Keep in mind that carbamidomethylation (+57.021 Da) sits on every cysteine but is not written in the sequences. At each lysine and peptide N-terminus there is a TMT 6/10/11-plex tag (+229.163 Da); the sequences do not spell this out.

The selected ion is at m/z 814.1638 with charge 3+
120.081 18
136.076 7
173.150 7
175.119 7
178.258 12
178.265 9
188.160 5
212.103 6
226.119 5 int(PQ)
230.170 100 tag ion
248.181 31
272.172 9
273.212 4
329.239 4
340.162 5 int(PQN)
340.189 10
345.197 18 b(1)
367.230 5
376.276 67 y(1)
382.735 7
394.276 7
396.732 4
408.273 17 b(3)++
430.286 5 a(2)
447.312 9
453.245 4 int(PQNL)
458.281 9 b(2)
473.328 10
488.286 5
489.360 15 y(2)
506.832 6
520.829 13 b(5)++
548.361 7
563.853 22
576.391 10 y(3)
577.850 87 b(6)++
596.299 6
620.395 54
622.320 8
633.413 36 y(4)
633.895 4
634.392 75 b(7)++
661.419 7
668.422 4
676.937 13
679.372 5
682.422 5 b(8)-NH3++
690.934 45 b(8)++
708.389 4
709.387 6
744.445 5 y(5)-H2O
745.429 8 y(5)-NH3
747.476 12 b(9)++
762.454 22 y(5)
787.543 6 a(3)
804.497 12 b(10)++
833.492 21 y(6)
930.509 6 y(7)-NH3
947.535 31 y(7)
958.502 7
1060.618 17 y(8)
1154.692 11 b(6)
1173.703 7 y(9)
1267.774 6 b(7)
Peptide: DLKPQNLLINAEGSIK (0.99)
Molecular formula: C101[13C]12H193N24[15N]3O31
Calculated mass: 2439.4669 Da
Intensity explained: 67%
Residues the ladder does not order: P4-Q5

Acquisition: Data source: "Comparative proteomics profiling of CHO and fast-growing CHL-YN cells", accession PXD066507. Organism(s): Cricetulus griseus. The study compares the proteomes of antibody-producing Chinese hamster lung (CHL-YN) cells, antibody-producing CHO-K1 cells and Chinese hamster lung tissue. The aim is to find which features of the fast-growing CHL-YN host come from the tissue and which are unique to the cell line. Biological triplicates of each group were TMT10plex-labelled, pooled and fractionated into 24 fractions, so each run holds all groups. RIPA lysis, DTT/iodoacetamide, SP3 cleanup, on-bead trypsin digestion, TMT10plex labelling, pooling, basic reversed-phase fractionation into 24 fractions; nanoLC C18 90 min gradient, Orbitrap Fusion Lumos, data-dependent top-15 HCD MS2. Sample conditions: tmt channels: CHO-K1-IgG cells, CHL-YN-IgG cells, lung tissue (triplicates); fraction: 12. Protease used: trypsin. Mass spectrometer: Orbitrap Fusion Lumos. Fragmentation method: HCD.